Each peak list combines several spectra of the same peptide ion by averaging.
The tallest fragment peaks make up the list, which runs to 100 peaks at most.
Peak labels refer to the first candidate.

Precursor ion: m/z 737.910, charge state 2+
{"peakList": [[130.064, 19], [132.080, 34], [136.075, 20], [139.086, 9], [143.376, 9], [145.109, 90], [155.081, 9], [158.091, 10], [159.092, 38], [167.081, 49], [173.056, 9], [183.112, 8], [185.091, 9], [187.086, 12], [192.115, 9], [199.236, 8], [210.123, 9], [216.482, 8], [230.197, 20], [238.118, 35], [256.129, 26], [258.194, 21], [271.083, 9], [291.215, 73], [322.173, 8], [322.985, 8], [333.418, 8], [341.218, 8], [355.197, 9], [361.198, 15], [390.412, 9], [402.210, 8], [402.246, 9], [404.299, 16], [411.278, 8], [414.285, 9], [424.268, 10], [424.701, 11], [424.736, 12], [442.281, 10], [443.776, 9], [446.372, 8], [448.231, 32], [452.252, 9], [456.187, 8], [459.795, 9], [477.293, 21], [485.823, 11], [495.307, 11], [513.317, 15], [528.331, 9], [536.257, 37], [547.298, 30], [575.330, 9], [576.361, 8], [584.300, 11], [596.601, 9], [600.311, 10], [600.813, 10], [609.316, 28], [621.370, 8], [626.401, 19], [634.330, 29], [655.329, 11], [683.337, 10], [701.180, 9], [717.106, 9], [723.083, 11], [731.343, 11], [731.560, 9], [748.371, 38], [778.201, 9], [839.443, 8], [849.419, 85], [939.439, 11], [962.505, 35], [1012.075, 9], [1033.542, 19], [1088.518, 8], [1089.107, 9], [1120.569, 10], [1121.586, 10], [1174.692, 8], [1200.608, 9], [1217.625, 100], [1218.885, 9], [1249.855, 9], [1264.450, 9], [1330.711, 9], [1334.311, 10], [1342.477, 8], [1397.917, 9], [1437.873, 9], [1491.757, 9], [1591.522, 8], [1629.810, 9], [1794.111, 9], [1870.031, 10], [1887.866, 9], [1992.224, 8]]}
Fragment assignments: 361.198 y(2) +WR, 448.231 y(3) +S, 547.298 y(4) +V, 634.330 y(5) +S, 748.371 y(6) +N, 849.419 y(7) +T, 962.505 y(8) +L, 1033.542 y(9) +A, 1120.569 y(10) +S, 1217.625 y(11) +P, 609.316 y(11)^2+, 258.194 b(1) +[iTRAQ4plex]-I, 442.281 b(3) +PS, 513.317 b(4) +A, 626.401 b(5) +L, 158.091 y(1)-17, 731.343 y(6)-17, 1200.608 y(11)-17, 600.311 y(11)-18^2+, 424.268 b(3)-18, 495.307 b(4)-18, 230.197 a(1), 414.285 a(3), 238.118 int(PSA-18), 256.129 int(PSA), 584.300 int(PSALTN), 159.092 imm W, 145.109 whole tag, 600.813 y(11)-18^2+ M+1, 1121.586 y(10) M+1
Proposed peptide: [iTRAQ4plex]-IPSALTNSVSWR
Reliability: confident
Close rivals: nothing close
PTMs: an iTRAQ 4-plex tag on the N-terminus; Order taken from the database: W11-R12

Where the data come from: The sample material stems from Plasmodium falciparum. Fragmentation was carried out by HCD.